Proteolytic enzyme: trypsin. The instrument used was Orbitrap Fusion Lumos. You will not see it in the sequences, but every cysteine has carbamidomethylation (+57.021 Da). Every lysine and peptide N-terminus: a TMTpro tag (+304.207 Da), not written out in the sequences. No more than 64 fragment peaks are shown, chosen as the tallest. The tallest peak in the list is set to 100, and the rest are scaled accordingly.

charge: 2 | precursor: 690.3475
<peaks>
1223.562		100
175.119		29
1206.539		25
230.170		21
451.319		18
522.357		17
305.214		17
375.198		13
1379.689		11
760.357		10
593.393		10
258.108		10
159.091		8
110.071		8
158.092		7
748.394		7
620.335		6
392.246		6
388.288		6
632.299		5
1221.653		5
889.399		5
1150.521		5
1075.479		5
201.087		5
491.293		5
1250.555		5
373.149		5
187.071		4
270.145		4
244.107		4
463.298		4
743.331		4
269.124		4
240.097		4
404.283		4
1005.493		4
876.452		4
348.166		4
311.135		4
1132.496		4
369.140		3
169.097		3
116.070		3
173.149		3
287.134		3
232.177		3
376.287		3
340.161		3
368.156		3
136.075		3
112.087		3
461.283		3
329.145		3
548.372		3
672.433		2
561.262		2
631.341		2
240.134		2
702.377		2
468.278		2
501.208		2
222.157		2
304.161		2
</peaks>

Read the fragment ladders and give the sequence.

Since the precursor at m/z 690.3475 has charge 2+, its neutral mass is 1378.680 Da.

Reading from the C-terminal end, the y series starts at water plus a proton (19.018):
y1 175.119: +156.101 = R
y2 304.161: +129.042 = E
y3 375.198: +71.037 = A
y ion 561.262: +186.064 = a mass that would fit W, or A + D, or E + G
y ion 632.299: +71.037 = A
y ion 760.357: +128.058 = Q
y ion 889.399: +129.042 = E
From the end of the y ladder to the whole peptide (MH+): 490.29 = W with the terminal +304.21

b ions in order from the N-terminus, measured from a proton (1.007):
b1 491.293: +490.286 = W with the terminal +304.21
b2 620.335: +129.042 = E
b3 748.394: +128.059 = Q
b ion 876.452: +128.058 = a mass that would fit Q, or A + G
b ion 1005.493: +129.041 = E
Gap between the last b ion and the whole peptide (MH+, less water): 356.18 = residues not identified by this step

Given the precursor mass, the b ion at 876.452 and the y ion at 561.262 break bonds that are 57.02 apart: G

The peptide that matches is WEQAGEAER, with a calculated mass of 1378.680 Da.

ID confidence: 0.99
Fragment annotation:
112.09 → R-NH3 immonium
158.09 → y1-NH3
159.09 → W immonium
175.12 → y1
240.10 → internal-AGE-H2O
258.11 → internal-AGE
287.13 → y2-NH3
304.16 → y2
305.21 → tag ion
311.14 → internal-EQA-H2O
329.15 → internal-EQA
375.20 → y3
463.30 → a1
491.29 → b1
561.26 → y5
620.34 → b2
632.30 → y6
743.33 → y7-NH3
748.39 → b3
760.36 → y7
876.45 → b5
889.40 → y8
1005.49 → b6
1379.69 → prec